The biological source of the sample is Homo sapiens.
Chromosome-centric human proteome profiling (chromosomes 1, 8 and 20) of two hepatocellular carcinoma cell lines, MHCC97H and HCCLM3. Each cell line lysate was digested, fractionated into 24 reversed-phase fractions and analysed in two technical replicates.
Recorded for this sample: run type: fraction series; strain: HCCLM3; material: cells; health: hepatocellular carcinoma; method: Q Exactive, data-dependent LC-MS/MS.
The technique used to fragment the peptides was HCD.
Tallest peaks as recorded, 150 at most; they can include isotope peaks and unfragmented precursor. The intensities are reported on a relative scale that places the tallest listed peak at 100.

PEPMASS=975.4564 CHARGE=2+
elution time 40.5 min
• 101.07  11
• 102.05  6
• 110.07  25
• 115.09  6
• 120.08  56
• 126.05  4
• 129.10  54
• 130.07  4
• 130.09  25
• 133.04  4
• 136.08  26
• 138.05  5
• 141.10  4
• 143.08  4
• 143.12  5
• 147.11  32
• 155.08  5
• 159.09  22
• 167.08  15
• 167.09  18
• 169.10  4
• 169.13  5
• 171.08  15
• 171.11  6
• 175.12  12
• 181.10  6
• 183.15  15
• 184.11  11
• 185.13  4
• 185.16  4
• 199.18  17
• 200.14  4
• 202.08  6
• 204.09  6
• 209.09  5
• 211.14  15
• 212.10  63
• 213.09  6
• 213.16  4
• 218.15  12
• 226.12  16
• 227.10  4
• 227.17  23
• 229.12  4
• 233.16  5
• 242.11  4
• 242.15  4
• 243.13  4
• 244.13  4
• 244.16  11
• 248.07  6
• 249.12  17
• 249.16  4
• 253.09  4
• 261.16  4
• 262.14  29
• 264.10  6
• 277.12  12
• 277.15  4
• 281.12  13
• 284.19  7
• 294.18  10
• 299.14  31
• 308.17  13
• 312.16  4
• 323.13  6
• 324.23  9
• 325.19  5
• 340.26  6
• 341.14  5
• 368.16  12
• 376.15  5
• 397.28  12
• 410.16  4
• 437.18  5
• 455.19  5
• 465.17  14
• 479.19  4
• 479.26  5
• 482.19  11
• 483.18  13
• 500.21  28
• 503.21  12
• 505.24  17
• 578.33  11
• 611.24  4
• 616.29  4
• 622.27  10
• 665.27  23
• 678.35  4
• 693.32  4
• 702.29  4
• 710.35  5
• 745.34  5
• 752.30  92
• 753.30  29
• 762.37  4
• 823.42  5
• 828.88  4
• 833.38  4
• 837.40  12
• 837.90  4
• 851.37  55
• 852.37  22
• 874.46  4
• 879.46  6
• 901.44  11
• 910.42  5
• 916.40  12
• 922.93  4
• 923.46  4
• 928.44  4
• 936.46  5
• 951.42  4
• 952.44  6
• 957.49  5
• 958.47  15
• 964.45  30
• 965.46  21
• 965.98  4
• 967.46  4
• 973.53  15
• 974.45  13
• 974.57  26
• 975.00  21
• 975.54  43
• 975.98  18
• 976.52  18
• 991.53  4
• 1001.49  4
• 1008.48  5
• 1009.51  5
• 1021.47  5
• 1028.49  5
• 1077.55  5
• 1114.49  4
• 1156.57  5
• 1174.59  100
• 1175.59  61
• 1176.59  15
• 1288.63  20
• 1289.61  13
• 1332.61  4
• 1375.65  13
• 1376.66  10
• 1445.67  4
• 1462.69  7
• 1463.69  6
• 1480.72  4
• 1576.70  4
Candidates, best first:
#1 [Acetyl]-FSPNSSNPIIVSC[Carbamidomethyl]GWDK - 0.99
Modified residues: acetylation on the N-terminus and carbamidomethylation on C13
Precursor error: -0.3 ppm
Bonds covered: 12 of 16
Species: Homo sapiens
Order not shown by the fragments: F1-S2, P3-N4, P8-I9, G14-W15
Peak assignments:
imm. F	120.08
y1-H2O	129.10
y1-NH3	130.09
imm. C(cam)	133.04
y1	147.11
imm. W	159.09
internal PI-CO	183.15
internal PN-CO	184.11
internal IV-CO	185.16
internal II-CO	199.18
internal NS	202.08
internal PI	211.14
internal PN	212.10
internal IV	213.16
internal II	227.17
y2-H2O	244.13
internal SC[Carbamidomethyl]	248.07
a2	249.12
y2	262.14
b2	277.12
internal SPN-H2O	281.12
internal SPN	299.14
internal PII	324.23
internal NPI	325.19
internal PNSSN	500.21
y4	505.24
y5	665.27
y6	752.30
y6 iso1	753.30
y15-NH3^2	828.88
y15^2	837.40
y15^2 iso1	837.90
y7	851.37
y7 iso1	852.37
y8	964.45
y8 iso1	965.46
y10	1174.59
y10 iso1	1175.59
y10 iso2	1176.59
y11	1288.63
y12	1375.65
y12 iso1	1376.66
b13	1445.67
y13	1462.69
y13 iso1	1463.69